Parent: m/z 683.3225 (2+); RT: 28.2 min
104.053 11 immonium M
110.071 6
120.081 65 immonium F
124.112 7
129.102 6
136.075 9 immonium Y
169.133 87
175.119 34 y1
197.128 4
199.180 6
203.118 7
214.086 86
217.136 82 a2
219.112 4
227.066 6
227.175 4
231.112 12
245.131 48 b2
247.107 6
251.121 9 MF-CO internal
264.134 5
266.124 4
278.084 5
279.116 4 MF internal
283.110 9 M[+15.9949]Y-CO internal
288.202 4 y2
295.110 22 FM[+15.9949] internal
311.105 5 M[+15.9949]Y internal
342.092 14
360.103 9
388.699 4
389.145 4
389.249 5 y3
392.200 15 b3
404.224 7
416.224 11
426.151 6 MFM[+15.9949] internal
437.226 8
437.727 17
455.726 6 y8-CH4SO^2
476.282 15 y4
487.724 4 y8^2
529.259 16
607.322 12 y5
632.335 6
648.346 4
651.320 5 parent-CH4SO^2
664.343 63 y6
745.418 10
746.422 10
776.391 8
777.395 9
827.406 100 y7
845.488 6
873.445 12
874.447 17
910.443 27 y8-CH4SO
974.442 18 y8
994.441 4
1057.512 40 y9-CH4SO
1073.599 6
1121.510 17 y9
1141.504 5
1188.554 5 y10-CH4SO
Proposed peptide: LMFM[+15.9949]YGMSTLR, 99%
Modified residues: oxidation on M4
Formula: C60H96N14O16S3
Calculated mass: 1364.6291 Da
Explained intensity: 59%
Bond coverage: 9 of 10
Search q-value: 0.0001
Protein match: DUF1911 domain-containing protein (Cthe_2826, A3DJ96)
Residues: 57-67
Stretches of unproven order: L1-M2

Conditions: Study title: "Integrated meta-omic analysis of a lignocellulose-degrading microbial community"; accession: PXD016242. Recorded for this sample: organism: SEM1b microbial consortium (Ruminiclostridium thermocellum, Coprothermobacter proteolyticus, Methanothermobacter thermautotrophicus and others); material: cells from culture; medium: spruce cellulose medium; time: 18 h. Digestion was done with trypsin. The peptide ions were fragmented by HCD; the mass spectrometer was Q Exactive.